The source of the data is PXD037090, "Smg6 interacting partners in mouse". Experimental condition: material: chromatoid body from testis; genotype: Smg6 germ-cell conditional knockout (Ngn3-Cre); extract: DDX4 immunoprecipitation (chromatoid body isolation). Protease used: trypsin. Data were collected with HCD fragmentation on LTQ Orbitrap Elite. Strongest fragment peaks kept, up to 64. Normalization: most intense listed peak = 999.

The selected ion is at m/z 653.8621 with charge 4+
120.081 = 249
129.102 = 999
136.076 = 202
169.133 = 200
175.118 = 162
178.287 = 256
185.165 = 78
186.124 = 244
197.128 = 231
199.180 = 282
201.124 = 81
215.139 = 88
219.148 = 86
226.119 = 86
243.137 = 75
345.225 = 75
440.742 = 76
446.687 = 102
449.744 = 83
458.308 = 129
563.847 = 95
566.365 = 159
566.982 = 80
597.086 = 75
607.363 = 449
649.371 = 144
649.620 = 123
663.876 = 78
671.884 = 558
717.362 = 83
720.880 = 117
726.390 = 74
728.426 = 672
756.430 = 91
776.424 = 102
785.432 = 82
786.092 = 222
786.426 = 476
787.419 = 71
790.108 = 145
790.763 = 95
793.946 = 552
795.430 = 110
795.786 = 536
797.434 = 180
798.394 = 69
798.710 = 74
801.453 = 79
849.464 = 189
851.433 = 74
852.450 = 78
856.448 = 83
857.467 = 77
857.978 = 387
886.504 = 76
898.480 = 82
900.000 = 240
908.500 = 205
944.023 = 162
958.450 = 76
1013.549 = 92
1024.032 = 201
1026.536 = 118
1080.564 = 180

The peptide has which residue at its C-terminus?
Arginine, R.

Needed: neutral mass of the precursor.
2611.419 Da; that is (m/z − 1.00728) times 4.

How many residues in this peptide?
Its length is 23 residues.

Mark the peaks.
175.118 = y1, 563.847 = y9++, 607.363 = y10++, 671.884 = y11++, 728.426 = y12++, 793.946 = y13++, 857.978 = y14++, 908.500 = y15++, 944.023 = y16++, 1024.032 = y17++, 1080.564 = y18++, 786.092 = y20+++, 566.365 = b6, 726.390 = b7, 797.434 = b8, 898.480 = b9, 449.744 = b9++, 1026.536 = b10, 785.432 = y13-NH3++, 849.464 = y14-NH3++, 120.081 = b3-H2O++, 440.742 = b9-H2O++, 169.133 = PV-CO internal, 186.124 = GK internal, 197.128 = PV internal, 786.426 = y20+++ M+1

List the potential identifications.
AGKPVIC[Carbamidomethyl]ATQMLESMIKKPRPTR
Confidence in the match: 0.99

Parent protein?
Pyruvate kinase PKM (Pkm, P52480), residues 320 to 342.